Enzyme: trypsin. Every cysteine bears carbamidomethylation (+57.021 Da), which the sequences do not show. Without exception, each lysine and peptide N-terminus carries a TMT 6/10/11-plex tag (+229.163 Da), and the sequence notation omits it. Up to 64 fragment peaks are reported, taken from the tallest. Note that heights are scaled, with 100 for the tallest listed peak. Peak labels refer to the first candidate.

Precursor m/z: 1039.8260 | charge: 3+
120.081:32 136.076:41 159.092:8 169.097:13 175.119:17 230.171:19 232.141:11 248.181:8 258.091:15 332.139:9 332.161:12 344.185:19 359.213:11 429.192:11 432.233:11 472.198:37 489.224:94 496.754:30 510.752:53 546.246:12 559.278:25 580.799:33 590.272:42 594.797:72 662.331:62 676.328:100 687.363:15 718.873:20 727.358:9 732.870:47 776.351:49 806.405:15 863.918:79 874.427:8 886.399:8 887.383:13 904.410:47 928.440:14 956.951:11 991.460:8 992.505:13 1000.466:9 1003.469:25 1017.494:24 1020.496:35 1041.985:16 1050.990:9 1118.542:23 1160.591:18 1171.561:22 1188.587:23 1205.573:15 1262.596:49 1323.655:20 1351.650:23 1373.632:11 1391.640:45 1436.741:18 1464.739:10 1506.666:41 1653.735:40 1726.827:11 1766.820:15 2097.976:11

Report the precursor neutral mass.
3116.456 Da, where the mass equals 3 times (m/z − 1.00728).

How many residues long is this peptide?
The peptide has 25 residues.

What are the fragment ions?
175.119 y1; 232.141 y2; 489.224 y4; 590.272 y5; 776.351 y6; 904.410 y7; 1017.494 y8; 1118.542 y9; 1205.573 y10; 1262.596 y11; 1391.640 y12; 1506.666 y13; 1653.735 y14; 1766.820 y15; 2097.976 y18; 359.213 b1; 687.363 b4; 344.185 b4++; 1020.496 b7; 510.752 b7++; 559.278 b8++; 1188.587 b9; 594.797 b9++; 1351.650 b10; 676.328 b10++; 1464.739 b11; 732.870 b11++; 806.405 b12++; 1726.827 b13; 863.918 b13++; 928.440 b14++; 956.951 b15++; 1000.466 b16++; 1050.990 b17++; 1171.561 b19++; 472.198 y4-NH3; 886.399 y7-H2O; 887.383 y7-NH3; 1373.632 y12-H2O; 727.358 b5-NH3; 874.427 b6-NH3; 1003.469 b7-NH3; 991.460 b16-H2O++; 1041.985 b17-H2O++; 992.505 a7; 1160.591 a9; 1323.655 a10; 1436.741 a11; 169.097 int(PA); 258.091 int(PC); 332.161 int(PAY); 120.081 F immonium; 136.076 Y immonium; 159.092 W immonium; 230.171 cleaved tag

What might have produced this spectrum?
{"EGRDGFEPAYLFDEGSTIQWTPCGR": "99%"}

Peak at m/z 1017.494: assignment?
The peak at m/z 1017.494 belongs to y8, i.e. the last 8 residues (IQWTPCGR), charge 1+.

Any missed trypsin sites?
Missed sites: 1, after R3.

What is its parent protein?
Phosphoribulokinase (Synpcc7942_0977, Q31PL2), residues 207 to 231; it is shared, with other genes numbering 1.

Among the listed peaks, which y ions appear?
y1, y2, y4, y5, y6, y7, y8, y9, y10, y11, y12, y13, y14, y15 and y18.